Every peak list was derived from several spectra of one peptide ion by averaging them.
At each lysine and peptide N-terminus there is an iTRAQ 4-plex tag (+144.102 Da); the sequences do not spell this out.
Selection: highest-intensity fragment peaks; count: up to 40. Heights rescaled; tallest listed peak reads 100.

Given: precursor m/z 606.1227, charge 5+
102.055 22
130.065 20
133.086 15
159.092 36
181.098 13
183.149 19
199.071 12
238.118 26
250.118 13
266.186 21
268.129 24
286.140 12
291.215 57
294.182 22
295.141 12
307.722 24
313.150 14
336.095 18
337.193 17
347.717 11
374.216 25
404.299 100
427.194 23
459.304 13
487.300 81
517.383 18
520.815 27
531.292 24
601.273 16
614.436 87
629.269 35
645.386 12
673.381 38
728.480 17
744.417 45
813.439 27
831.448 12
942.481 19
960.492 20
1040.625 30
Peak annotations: y1 (291.215); y2 (404.299); y3 (517.383); y4 (614.436); y4^2+ (307.722); y5 (728.480); y8 (1040.625); y8^2+ (520.815); b2 (374.216); b3 (487.300); b4 (673.381); b5 (744.417); b6 (831.448); b7 (960.492); b6-18 (813.439); b7-18 (942.481); a3 (459.304); a4 (645.386); int. PTS-18 (268.129); int. PTS (286.140); int. PPV (294.182); int. PSQ-18 (295.141); int. PSQ (313.150); int. PGT[+79.9663] (336.095); int. PSQN (427.194); int. PGT[+79.9663]PPV (629.269); immonium E (102.055); immonium W (159.092)
First choice: TQLWASEPGT[+79.9663]PPVPTSLPSQNPILK
Probability: 75%
Next best: TQLWASEPGTPPVPTS[+79.9663]LPSQNPILK [15%]; TQLWASEPGTPPVPT[+79.9663]SLPSQNPILK [10%]
Protein: Serrate RNA effector molecule homolog (Srrt, Q99MR6) | Protein's organism: Mus musculus

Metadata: Derived from Mus musculus. The method of fragmentation was HCD.